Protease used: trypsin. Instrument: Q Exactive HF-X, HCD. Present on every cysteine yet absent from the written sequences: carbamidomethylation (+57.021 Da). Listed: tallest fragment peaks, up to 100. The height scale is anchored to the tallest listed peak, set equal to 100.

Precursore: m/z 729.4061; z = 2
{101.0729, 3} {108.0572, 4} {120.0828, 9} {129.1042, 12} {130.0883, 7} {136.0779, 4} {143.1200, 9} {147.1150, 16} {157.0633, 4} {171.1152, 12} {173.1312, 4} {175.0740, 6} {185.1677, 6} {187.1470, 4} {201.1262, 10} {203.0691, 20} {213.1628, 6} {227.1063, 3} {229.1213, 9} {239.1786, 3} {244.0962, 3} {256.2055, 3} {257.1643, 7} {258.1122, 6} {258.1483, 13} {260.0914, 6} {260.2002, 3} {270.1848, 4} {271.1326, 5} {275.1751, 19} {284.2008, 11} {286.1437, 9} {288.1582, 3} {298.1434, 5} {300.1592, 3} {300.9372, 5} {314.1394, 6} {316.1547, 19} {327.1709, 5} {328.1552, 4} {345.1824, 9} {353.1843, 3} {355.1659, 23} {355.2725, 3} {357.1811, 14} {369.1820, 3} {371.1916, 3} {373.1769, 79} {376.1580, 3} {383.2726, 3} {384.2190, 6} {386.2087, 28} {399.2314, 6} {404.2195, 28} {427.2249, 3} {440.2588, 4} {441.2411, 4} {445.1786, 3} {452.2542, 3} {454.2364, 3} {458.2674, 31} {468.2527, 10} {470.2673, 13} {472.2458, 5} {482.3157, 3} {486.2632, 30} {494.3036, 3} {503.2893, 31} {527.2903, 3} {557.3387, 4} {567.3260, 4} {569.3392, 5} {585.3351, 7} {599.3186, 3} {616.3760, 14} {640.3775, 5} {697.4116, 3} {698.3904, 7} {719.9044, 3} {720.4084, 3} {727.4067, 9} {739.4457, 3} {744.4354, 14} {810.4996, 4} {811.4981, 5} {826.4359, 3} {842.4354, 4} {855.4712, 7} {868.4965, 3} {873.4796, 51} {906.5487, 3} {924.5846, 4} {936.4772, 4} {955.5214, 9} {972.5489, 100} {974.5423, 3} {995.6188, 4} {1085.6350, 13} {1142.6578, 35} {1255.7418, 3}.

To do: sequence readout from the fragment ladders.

The 2+ precursor ion, m/z 729.4061, has neutral mass 1456.798 Da.

In the y series, reading runs from the C-terminus and begins at water plus a proton (19.018):
y1 147.1150: +128.0972 = K
y2 275.1751: +128.0601 = Q
y3 404.2195: +129.0444 = E
y4 503.2893: +99.0698 = V
y5 616.3760: +113.0867 = L/I
y6 744.4354: +128.0594 = Q
y7 873.4796: +129.0442 = E
y8 972.5489: +99.0693 = V
y9 1085.6350: +113.0861 = L/I
y10 1142.6578: +57.0228 = G
y11 1255.7418: +113.0840 = L/I
What is left from the last y ion to MH+: 202.06 = perhaps A + M, or D + S (order unknown)

b fragments, read from the N-terminus, starting with one proton (1.007):
b2 203.0691: +202.0618 = perhaps A + M, or D + S (order unknown)
b3 316.1547: +113.0856 = L/I
b4 373.1769: +57.0222 = G
b5 486.2632: +113.0863 = L/I
b6 585.3351: +99.0719 = V
b8 842.4354: +257.1003 = perhaps A + W, or C(+57.02) + P, or E + Q (order unknown)
b9 955.5214: +113.0860 = L/I

Partial sequence: (202.0618 Da)LGLVEQLVEQK. Mass does not tell L from I, so L stands for either.

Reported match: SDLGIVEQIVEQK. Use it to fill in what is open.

202.0618 = SD (calculated 202.059)
Its calculated mass is 1456.777 Da, and the precursor gives 1456.798.

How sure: 0.99
Fragment ions:
* 147.12 = y1
* 275.18 = y2
* 404.22 = y3
* 503.29 = y4
* 616.38 = y5
* 744.44 = y6
* 873.48 = y7
* 972.55 = y8
* 1085.64 = y9
* 1142.66 = y10
* 1255.74 = y11
* 203.07 = b2
* 316.15 = b3
* 373.18 = b4
* 486.26 = b5
* 585.34 = b6
* 842.44 = b8
* 955.52 = b9
* 129.10 = y1-H2O
* 130.09 = y1-NH3
* 257.16 = y2-H2O
* 258.15 = y2-NH3
* 386.21 = y3-H2O
* 727.41 = y6-NH3
* 855.47 = y7-H2O
* 298.14 = b3-H2O
* 355.17 = b4-H2O
* 468.25 = b5-H2O
* 567.33 = b6-H2O
* 175.07 = a2
* 288.16 = a3
* 345.18 = a4
* 458.27 = a5
* 557.34 = a6
* 143.12 = int. LG-CO
* 171.12 = int. LG
* 185.17 = int. IV-CO
* 201.13 = int. DL-CO
* 213.16 = int. IV
* 229.12 = int. DL
* 258.11 = int. EQ
* 270.18 = int. GIV
* 284.20 = int. LGI
* 286.14 = int. DLG
* 357.18 = int. VEQ
* 383.27 = int. LGIV
* 399.23 = int. DLGI
* 470.27 = int. IVEQ
* 101.07 = immonium Q